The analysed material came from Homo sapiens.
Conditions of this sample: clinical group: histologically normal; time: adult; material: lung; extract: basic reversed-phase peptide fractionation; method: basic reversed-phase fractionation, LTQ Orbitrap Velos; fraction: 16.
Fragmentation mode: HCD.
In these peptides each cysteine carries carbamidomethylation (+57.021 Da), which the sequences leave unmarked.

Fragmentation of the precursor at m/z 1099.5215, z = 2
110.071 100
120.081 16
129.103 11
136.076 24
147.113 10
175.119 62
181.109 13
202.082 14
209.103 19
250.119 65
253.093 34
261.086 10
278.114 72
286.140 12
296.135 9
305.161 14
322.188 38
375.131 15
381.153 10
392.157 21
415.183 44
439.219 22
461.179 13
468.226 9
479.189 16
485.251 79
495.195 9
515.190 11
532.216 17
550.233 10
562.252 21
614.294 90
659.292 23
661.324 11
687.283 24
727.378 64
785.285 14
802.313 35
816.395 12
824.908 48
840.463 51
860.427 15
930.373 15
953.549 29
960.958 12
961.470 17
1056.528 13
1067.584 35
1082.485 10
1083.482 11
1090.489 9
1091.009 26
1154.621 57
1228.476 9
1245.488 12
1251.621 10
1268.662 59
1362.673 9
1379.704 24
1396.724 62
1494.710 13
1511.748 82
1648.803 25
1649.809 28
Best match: NYNSAHDQNSNLLIEYFR [99%]
Modifications: none | Chemical formula: C96H140N28O32 | Calculated mass: 2197.0188 Da | Bonds covered: 16 of 17 | From protein: Protein-glutamine gamma-glutamyltransferase 2 (TGM2, P21980) | Protein's organism: Homo sapiens | Order not shown by the fragments: N1-Y2
Interpreted peaks: 175.119 = y1, 322.188 = y2, 485.251 = y3, 614.294 = y4, 727.378 = y5, 840.463 = y6, 953.549 = y7, 1067.584 = y8, 1154.621 = y9, 1268.662 = y10, 1396.724 = y11, 1511.748 = y12, 1648.803 = y13, 824.908 = y13++, 860.427 = y14++, 960.958 = y16++, 278.114 = b2, 392.157 = b3, 479.189 = b4, 687.283 = b6, 802.313 = b7, 930.373 = b8, 1245.488 = b11, 305.161 = y2-NH3, 468.226 = y3-NH3, 1379.704 = y11-NH3, 1494.710 = y12-NH3, 816.395 = y13-NH3++, 261.086 = b2-NH3, 375.131 = b3-NH3, 461.179 = b4-H2O, 532.216 = b5-H2O, 785.285 = b7-NH3, 250.119 = a2, 659.292 = a6, 1091.009 = parent-NH3++, 181.109 = internal-AH-CO, 202.082 = internal-NS, 209.103 = internal-AH, 253.093 = internal-HD, 296.135 = internal-SAH, 381.153 = internal-HDQ, 495.195 = internal-HDQN, 110.071 = immonium H, 120.081 = immonium F, 136.076 = immonium Y, 1649.809 = y13 isotope